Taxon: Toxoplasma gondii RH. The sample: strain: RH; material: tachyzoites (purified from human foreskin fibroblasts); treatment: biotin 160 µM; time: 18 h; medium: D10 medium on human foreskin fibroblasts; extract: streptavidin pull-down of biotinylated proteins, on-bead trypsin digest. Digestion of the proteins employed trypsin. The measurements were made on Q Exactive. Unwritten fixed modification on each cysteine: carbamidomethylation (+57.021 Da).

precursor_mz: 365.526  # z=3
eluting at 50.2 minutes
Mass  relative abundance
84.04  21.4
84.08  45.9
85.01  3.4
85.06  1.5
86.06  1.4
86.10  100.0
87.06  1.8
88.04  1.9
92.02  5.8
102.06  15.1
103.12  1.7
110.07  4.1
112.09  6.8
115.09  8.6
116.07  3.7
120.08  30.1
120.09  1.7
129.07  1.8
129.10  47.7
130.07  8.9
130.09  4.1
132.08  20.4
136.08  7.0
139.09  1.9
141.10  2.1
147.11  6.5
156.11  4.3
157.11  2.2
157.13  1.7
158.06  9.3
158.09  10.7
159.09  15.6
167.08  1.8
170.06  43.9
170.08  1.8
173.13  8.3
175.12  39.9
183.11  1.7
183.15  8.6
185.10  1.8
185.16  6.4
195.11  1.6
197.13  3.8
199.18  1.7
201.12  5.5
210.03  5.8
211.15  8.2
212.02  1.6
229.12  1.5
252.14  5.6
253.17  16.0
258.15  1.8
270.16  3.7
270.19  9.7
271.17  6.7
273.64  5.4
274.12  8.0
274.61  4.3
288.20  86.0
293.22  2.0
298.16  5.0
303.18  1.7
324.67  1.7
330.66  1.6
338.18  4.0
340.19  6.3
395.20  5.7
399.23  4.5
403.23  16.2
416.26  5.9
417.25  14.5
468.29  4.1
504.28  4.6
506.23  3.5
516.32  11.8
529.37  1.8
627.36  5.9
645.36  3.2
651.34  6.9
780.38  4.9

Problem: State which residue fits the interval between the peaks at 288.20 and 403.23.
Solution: The peaks are 115.03 apart, matching aspartate (D) with residue mass 115.03.

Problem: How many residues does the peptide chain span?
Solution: The peptide has 8 residues.

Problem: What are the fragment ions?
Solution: 175.12 [y1], 288.20 [y2], 403.23 [y3], 504.28 [y4], 651.34 [y5], 780.38 [y6], 158.09 [b2^2], 157.11 [y1-H2O], 270.19 [y2-H2O], 271.17 [y2-NH3], 298.16 [b2-NH3], 201.12 [int DL-CO], 229.12 [int DL], 258.15 [int KE], 84.04 [immonium E-H2O], 84.08 [immonium K-NH3], 86.10 [immonium L/I], 88.04 [immonium D], 102.06 [immonium E], 112.09 [immonium R-NH3], 120.08 [immonium F], 159.09 [immonium W]

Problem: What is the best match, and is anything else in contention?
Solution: WKEFTDLR
Probability: 99%

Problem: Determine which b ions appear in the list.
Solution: b2.

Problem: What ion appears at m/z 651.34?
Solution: m/z 651.34 corresponds to y5, i.e. the last 5 residues (FTDLR), charge 1+.

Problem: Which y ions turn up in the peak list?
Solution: y1, y2, y3, y4, y5 and y6.